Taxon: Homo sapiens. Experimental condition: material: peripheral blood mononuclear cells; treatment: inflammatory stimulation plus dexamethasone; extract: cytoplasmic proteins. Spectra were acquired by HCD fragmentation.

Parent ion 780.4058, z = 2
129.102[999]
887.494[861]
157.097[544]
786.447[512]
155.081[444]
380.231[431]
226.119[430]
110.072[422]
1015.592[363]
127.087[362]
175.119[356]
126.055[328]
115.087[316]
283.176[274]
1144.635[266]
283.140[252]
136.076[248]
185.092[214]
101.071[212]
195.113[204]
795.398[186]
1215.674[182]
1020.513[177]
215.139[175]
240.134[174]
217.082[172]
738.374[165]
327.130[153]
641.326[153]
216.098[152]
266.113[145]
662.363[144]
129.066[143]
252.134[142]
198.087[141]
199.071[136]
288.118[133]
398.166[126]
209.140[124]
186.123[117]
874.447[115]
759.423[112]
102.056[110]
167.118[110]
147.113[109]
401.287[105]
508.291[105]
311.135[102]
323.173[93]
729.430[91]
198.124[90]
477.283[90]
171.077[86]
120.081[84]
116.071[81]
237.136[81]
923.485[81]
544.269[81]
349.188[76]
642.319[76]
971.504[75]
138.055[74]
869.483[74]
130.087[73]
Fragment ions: 887.494 -> y8 | 786.447 -> y7 | 1015.592 -> y9 | 175.119 -> y1 | 1144.635 -> y10 | 101.071 -> a2 | 1215.674 -> y11 | 327.130 -> b4-H2O | 216.098 -> b3 | 129.066 -> b2 | 198.087 -> b3-H2O | 288.118 -> internal-ASE | 398.166 -> b5-H2O | 102.056 -> imm E | 401.287 -> y3 | 729.430 -> y6 | 869.483 -> y8-H2O
Possible sequences:
  GASEAEKTGAQELLR, secure, 99%
Mods: none | Chemical formula: C64H110N20O25 | Calculated mass: 1558.7951 Da | Precursor error: +1.2 ppm | Matched intensity: 30% | Backbone bonds with an ion: 10 of 14 | Organism: Homo sapiens | Neutral mass: 1558.797 Da | Order taken from the database: G1-A2, A10-E12